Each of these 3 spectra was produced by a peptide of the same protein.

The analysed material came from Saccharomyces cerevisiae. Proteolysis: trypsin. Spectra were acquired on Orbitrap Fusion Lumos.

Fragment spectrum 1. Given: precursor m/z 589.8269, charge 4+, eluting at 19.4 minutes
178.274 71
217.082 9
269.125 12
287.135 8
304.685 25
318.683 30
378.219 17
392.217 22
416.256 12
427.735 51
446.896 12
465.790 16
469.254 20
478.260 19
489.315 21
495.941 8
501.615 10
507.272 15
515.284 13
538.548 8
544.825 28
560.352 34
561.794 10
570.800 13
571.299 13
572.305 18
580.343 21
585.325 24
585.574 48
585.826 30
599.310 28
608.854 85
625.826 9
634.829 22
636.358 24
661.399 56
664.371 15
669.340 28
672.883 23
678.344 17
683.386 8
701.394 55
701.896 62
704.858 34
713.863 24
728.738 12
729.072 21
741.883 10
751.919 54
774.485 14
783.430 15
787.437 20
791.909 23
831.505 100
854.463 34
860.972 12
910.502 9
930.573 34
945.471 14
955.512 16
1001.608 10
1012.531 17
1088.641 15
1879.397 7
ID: TAHRAVFATGQGASAVGLTASVRK
Assignment confidence: almost certain, 99%
Assigned peaks: 269.125 int(TGQ-H2O), 287.135 int(TGQ), 318.683 b6^2+, 392.217 b7^2+, 416.256 y8^2+, 427.735 b8^2+, 465.790 y9^2+, 469.254 b9-H2O^2+, 478.260 b9^2+, 489.315 y4, 501.615 y16^3+, 544.825 y11^2+, 560.352 y5, 561.794 b11-H2O^2+, 570.800 b11^2+, 571.299 b11^2+ isotope, 580.343 y12^2+, 585.325 prec-H2O^4+, 585.574 prec-NH3^4+, 585.826 prec-NH3^4+ isotope, 599.310 b12^2+, 608.854 y13^2+, 625.826 b13-H2O^2+, 634.829 b13^2+, 636.358 b6, 661.399 y6, 664.371 y14-NH3^2+, 669.340 b14-H2O^2+, 672.883 y14^2+, 678.344 b14^2+, 701.394 y15^2+, 701.896 y15^2+ isotope, 704.858 b15-H2O^2+, 713.863 b15^2+, 728.738 y22^3+, 729.072 y22^3+ isotope, 751.919 y16^2+, 774.485 y7, 783.430 b7, 787.437 y17^2+, 791.909 b17^2+, 831.505 y8, 854.463 b8, 860.972 y18^2+, 910.502 y19^2+, 930.573 y9, 955.512 b9, 1001.608 y10, 1012.531 b10, 1088.641 y11

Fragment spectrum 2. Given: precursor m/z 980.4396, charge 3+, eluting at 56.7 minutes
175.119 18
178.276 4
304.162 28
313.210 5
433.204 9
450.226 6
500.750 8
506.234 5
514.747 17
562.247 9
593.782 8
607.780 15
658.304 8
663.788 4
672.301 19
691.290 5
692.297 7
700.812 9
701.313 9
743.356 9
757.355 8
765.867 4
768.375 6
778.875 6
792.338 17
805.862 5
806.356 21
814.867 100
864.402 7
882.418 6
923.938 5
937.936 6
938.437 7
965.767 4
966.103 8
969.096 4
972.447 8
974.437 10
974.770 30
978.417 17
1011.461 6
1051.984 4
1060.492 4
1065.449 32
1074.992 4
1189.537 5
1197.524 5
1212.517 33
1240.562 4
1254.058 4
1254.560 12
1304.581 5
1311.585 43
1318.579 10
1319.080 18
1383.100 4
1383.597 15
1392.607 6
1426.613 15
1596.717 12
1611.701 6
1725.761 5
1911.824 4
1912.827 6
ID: RREGNTANEGEEGLDVFSWTEEEER
Assignment confidence: almost certain, 99%
Assigned peaks: 175.119 y1, 304.162 y2, 313.210 b2, 433.204 y3, 450.226 b8^2+, 506.234 b9-NH3^2+, 514.747 b9^2+, 562.247 y4, 607.780 b11^2+, 663.788 b12-NH3^2+, 672.301 b12^2+, 691.290 y5, 692.297 b13-NH3^2+, 700.812 b13^2+, 701.313 b13^2+ isotope, 757.355 b14^2+, 768.375 b7-NH3, 792.338 y6, 805.862 b15-H2O^2+, 806.356 b15-NH3^2+, 814.867 b15^2+, 864.402 b16^2+, 882.418 b8-NH3, 937.936 b17^2+, 938.437 b17^2+ isotope, 972.447 b18-H2O^2+, 974.437 prec-H2O^3+, 974.770 prec-NH3^3+, 978.417 y7, 1011.461 b9-NH3, 1065.449 y8, 1189.537 b21^2+, 1197.524 b11-NH3, 1212.517 y9, 1254.058 b22^2+, 1254.560 b22^2+ isotope, 1311.585 y10, 1318.579 b23^2+, 1319.080 b23^2+ isotope, 1383.100 b24^2+, 1383.597 b13-NH3, 1426.613 y11, 1596.717 y13, 1611.701 b15-NH3, 1725.761 y14, 1911.824 y16, 1912.827 y16 isotope

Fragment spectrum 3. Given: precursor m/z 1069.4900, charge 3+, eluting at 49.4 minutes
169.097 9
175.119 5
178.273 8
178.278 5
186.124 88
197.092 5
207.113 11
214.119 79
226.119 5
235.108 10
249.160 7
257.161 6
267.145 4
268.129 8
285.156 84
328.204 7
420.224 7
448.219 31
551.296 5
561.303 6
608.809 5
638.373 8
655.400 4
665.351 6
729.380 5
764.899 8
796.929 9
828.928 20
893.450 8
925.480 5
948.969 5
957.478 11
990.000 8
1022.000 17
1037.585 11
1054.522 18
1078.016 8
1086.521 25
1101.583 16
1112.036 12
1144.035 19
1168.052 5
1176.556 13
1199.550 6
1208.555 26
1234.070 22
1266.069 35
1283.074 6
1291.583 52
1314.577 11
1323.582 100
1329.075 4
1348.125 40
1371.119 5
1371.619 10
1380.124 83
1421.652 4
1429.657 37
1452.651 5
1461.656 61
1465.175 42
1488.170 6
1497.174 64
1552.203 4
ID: NVAYIDDEDEEQEGAAQLDEM(ox)GLPVQRR
Assignment confidence: almost certain, 99%
Assigned peaks: 175.119 y1, 186.124 a2, 197.092 b2-NH3, 207.113 int(AY-CO), 214.119 b2, 235.108 int(AY), 257.161 a3, 267.145 b3-H2O, 268.129 b3-NH3, 285.156 b3, 328.204 y5^2+, 420.224 a4, 448.219 b4, 551.296 y9^2+, 561.303 b5, 608.809 y10^2+, 638.373 y5-NH3, 655.400 y5, 665.351 y11^2+, 729.380 y12^2+, 764.899 y13^2+, 796.929 y15-CH4SO^2+, 828.928 y15^2+, 893.450 y16^2+, 925.480 y17-CH4SO^2+, 948.969 y17-NH3^2+, 957.478 y17^2+, 990.000 y18-CH4SO^2+, 1022.000 y18^2+, 1037.585 y9-CH4SO, 1054.522 y19-CH4SO^2+, 1078.016 y19-NH3^2+, 1086.521 y19^2+, 1101.583 y9, 1112.036 y20-CH4SO^2+, 1144.035 y20^2+, 1176.556 y21-CH4SO^2+, 1199.550 y21-H2O^2+, 1208.555 y21^2+, 1234.070 y22-CH4SO^2+, 1266.069 y22^2+, 1291.583 y23-CH4SO^2+, 1314.577 y23-H2O^2+, 1323.582 y23^2+, 1348.125 y24-CH4SO^2+, 1371.119 y24-H2O^2+, 1371.619 y24-NH3^2+, 1380.124 y24^2+, 1429.657 y25-CH4SO^2+, 1452.651 y25-H2O^2+, 1461.656 y25^2+, 1465.175 y26-CH4SO^2+, 1488.170 y26-H2O^2+, 1497.174 y26^2+

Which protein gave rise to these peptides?
DNA replication licensing factor MCM2 (MCM2, P29469).

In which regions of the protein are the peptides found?
NVAYIDDEDEEQEGAAQLDEMGLPVQRR (125-152), RREGNTANEGEEGLDVFSWTEEEER (458-482), TAHRAVFATGQGASAVGLTASVRK (559-582).

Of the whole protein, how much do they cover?
9% coverage, from 77 of 868 residues.